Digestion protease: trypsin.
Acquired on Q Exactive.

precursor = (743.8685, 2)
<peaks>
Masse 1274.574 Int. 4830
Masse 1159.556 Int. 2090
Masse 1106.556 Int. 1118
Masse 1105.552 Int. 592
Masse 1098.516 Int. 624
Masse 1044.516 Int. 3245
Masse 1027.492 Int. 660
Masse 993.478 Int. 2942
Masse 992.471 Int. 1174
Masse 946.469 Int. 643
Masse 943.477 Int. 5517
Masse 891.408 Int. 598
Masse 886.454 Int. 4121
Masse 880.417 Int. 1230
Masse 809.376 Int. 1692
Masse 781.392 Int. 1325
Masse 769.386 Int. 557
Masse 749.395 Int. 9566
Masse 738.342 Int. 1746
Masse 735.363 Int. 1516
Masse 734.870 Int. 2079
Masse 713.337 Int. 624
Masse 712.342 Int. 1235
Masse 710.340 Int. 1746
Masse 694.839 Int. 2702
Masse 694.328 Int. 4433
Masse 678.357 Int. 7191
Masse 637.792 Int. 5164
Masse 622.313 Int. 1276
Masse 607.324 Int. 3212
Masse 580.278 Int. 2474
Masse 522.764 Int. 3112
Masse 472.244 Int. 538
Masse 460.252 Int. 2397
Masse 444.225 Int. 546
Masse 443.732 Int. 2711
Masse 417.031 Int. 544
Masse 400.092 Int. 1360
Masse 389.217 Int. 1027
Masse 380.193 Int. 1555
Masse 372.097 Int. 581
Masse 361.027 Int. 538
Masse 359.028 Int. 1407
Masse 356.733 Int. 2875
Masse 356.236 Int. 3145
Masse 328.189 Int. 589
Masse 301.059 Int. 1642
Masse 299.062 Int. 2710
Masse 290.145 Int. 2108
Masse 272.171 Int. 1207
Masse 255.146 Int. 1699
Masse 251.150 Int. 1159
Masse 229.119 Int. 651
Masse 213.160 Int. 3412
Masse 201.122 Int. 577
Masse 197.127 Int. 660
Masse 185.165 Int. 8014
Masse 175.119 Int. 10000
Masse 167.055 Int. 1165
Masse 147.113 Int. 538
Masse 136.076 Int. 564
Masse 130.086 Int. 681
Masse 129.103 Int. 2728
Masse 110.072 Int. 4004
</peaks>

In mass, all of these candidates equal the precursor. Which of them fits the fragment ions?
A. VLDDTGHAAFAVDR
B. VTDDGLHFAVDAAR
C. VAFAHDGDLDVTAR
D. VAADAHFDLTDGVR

The answer is A.

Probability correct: 99%
Fragment annotation: 175.119 is y(1)+; 749.395 is y(7)+; 185.165 is a(2)+; 678.357 is y(6)+; 943.477 is y(9)+; 637.792 is y(12)++; 1274.574 is y(12)+; 694.328 is y(13)++; 886.454 is y(8)+; 110.072 is H immonium; 213.160 is b(2)+; 1044.516 is y(10)+; 607.324 is y(5)+; 522.764 is y(10)++; 443.732 is y(8)++; 580.278 is y(11)++; 460.252 is y(4)+; 290.145 is y(2)+; 1159.556 is y(11)+; 734.870 is prec-H2O++; 738.342 is b(7)+; 809.376 is b(8)+; 735.363 is prec-NH3++; 880.417 is b(9)+; 389.217 is y(3)+; 1027.492 is b(10)+; 229.119 is int LD; 1098.516 is b(11)+; 328.189 is b(3)+; 201.122 is int LD-CO; 472.244 is y(9)++